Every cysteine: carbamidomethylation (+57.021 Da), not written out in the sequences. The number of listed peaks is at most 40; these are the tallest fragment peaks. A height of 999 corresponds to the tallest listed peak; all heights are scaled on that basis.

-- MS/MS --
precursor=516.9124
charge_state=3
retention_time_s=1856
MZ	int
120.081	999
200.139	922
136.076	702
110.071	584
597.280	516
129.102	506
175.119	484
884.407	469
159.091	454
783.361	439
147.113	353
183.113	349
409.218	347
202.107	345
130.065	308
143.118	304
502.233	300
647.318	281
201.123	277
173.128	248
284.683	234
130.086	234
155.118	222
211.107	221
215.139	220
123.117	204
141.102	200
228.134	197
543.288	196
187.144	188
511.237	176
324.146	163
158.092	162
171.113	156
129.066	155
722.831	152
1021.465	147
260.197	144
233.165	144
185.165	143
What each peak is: {"175.119": "y1 +R", "409.218": "y3 +FS", "597.280": "y5 +GM", "783.361": "y6 +W", "884.407": "y7 +T", "1021.465": "y8 +H", "511.237": "y8++", "228.134": "b2 +NL", "158.092": "y1-NH3", "502.233": "y8-H2O++", "211.107": "b2-NH3", "200.139": "a2", "324.146": "int(WH)", "110.071": "immonium H", "120.081": "immonium F", "159.091": "immonium W"}
Matches: {"NLNWHTWGMFSR": "99%"}
PTMs: none
Theoretical neutral mass: 1547.7092 Da
Precursor error: +4.0 ppm
Intensity explained: 51%
Cleavages seen: 7 of 11
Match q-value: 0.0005
Neutral mass: 1547.715 Da
Residues whose order the peaks leave open: N1-L2, N3-W4, G8-M9, F10-S11

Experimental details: The proteins underwent trypsin digestion. Instrument: Q Exactive; fragmentation: HCD.